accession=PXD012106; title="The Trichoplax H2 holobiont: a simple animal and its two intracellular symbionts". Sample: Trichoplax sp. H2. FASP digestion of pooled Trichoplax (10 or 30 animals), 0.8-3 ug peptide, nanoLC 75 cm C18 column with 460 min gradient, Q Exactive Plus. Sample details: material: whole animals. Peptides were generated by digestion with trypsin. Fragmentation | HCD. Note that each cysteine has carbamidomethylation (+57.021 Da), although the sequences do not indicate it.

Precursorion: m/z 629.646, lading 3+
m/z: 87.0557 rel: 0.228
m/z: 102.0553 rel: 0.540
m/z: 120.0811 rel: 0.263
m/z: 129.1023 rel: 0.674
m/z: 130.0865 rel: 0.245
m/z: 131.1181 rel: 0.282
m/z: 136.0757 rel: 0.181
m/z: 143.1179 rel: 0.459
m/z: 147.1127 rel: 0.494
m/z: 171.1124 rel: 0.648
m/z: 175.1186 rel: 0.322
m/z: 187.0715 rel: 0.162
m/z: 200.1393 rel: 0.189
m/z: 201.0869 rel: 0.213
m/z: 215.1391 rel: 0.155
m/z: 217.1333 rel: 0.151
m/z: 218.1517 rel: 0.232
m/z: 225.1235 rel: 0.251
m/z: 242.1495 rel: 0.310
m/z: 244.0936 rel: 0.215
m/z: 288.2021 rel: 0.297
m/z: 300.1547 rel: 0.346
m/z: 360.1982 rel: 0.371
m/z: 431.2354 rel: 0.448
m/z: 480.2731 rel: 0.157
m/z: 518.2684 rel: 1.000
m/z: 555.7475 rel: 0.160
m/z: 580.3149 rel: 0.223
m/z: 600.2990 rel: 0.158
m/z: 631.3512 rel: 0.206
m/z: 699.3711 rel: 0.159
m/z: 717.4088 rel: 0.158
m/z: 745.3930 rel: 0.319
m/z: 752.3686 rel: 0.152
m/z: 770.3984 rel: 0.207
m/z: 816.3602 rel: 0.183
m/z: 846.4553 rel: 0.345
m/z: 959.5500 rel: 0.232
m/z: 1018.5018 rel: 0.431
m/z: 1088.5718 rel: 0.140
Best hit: KLDNEVAEGGENLSAGQR
Probability correct: 99%
PTMs: none
Elemental formula: C76H127N25O31
Matched intensity: 38%
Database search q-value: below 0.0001
Measured neutral mass: 1885.916 Da
Interpreted peaks: 87.0557 -> immonium N, 102.0553 -> immonium E, 175.1186 -> y(1), 244.0936 -> EGG internal, 300.1547 -> EVA internal, 360.1982 -> y(3), 431.2354 -> y(4), 518.2684 -> y(5), 600.2990 -> b(5), 631.3512 -> y(6), 699.3711 -> b(6), 745.3930 -> y(7), 770.3984 -> b(7)